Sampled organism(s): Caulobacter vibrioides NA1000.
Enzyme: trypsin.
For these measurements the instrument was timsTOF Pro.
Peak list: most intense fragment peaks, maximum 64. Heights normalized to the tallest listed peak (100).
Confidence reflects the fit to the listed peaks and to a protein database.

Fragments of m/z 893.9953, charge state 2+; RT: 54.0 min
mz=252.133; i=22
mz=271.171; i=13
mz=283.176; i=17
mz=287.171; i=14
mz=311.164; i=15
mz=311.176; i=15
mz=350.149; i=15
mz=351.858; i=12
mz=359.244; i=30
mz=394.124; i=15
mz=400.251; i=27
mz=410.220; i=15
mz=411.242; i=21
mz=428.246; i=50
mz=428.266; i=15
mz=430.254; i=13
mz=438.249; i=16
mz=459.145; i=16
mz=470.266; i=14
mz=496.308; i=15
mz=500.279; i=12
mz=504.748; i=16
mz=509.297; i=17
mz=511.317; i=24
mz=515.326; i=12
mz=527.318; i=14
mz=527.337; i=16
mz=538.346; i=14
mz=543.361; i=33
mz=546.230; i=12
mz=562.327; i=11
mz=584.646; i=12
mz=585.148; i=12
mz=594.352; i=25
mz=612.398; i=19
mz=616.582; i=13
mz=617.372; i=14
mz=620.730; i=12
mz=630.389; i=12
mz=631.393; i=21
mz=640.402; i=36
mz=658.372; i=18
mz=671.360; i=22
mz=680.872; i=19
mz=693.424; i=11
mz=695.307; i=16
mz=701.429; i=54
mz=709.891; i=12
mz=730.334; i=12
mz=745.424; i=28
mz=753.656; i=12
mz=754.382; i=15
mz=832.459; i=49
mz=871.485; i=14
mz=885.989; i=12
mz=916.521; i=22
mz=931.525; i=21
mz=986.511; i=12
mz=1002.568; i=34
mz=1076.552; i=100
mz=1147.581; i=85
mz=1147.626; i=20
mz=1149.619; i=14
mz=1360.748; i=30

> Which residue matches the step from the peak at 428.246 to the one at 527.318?
The spacing of 99.072 matches valine (V), whose residue mass is 99.068.

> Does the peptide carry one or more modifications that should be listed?
Yes, the peptide carries carbamidomethylation on C9.

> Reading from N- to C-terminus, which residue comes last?
Arginine, i.e. R.

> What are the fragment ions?
359.244: y3 | 543.361: y5 | 630.389: y6 | 701.429: y7 | 916.521: y9 | 1076.552: y10 | 1147.581: y11 | 428.246: b5 | 527.318: b6 | 640.402: b7 | 693.424: b8-H2O

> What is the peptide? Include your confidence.
GASLVVLAC(cam)NTASAIALR
Confidence: secure
Lower-ranked matches: none

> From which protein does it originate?
Glutamate racemase (murI, A0A0H3CCL4), residues 61 to 78.

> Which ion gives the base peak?
That peak, m/z 1076.552, is y10: the last 10 residues (CNTASAIALR), charge 1+.